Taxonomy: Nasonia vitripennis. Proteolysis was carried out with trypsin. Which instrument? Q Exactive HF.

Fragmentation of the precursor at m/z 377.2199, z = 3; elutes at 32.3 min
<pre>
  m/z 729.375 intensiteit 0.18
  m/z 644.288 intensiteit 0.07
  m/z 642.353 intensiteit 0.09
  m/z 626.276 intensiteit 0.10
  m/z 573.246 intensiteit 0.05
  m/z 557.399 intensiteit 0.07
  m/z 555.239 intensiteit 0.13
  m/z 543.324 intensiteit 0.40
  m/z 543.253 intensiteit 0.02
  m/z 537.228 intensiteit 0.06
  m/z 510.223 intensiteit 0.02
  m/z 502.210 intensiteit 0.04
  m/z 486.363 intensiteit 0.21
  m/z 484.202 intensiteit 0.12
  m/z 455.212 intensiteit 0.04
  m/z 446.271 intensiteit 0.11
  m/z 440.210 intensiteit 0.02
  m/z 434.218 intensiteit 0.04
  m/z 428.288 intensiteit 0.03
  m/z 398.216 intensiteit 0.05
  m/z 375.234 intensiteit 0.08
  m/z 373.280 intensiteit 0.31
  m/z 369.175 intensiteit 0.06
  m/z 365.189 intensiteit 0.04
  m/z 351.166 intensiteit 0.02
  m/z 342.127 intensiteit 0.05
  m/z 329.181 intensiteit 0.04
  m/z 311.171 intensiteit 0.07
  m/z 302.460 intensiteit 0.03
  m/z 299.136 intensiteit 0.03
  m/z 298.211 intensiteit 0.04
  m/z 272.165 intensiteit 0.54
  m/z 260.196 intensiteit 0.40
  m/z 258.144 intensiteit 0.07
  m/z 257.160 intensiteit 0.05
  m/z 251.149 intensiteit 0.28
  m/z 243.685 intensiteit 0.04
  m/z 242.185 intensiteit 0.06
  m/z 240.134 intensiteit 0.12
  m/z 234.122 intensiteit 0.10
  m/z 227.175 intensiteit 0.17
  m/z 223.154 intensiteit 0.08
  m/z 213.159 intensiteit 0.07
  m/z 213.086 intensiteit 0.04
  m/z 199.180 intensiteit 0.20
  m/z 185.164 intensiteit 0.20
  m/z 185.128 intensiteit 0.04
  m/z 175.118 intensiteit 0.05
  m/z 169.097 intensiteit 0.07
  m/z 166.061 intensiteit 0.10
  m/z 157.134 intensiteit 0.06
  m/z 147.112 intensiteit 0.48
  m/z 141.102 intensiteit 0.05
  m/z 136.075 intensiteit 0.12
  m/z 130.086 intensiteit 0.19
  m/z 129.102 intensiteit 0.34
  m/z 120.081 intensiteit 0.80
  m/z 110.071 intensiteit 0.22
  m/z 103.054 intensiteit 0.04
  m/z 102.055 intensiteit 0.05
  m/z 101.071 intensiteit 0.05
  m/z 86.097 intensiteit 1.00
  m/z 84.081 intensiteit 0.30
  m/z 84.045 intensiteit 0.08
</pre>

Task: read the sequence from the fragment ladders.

Converting the precursor at m/z 377.2199 (3+) to neutral mass gives 1128.638 Da.

y ladder (C-terminus first), start = water + proton (19.018):
y1 147.112: +128.094 = K
y2 260.196: +113.084 = L/I
y3 373.280: +113.084 = L/I
y4 486.363: +113.083 = L/I
y5 557.399: +71.036 = A
What remains between the final y ion and the whole peptide (MH+)? 572.25 = a gap, left open

Reading from the N-terminal end, the b series starts at a proton (1.007):
b2 258.144: +257.137 = tentatively E + K, or R + T, order unknown
b4 502.210: +244.066 = tentatively D + E, order unknown
b5 573.246: +71.036 = A
b6 644.288: +71.042 = A

Reading, N- to C-terminus: [gap 257.137][gap 244.066]AALLLK (unresolved stretches are given as masses). Each L may be isoleucine.

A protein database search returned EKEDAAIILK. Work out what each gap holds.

Gap 257.137 -> EK (257.138)
Gap 244.066 -> ED (244.070)
Peptide mass: 1128.639 Da (calculated).

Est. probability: 99%
Fragment matches:
imm. E-H2O	84.05
imm. K-NH3	84.08
imm. L/I	86.10
a1	102.06
y1-H2O	129.10
y1-NH3	130.09
y1	147.11
b2-H2O	240.13
y2-H2O	242.19
y4++	243.69
b2	258.14
y2	260.20
int. AII	298.21
b3-H2O	369.18
y3	373.28
b4-H2O	484.20
y4	486.36
b4	502.21
b5-H2O	555.24
y5	557.40
b5	573.25
b6-H2O	626.28
b6	644.29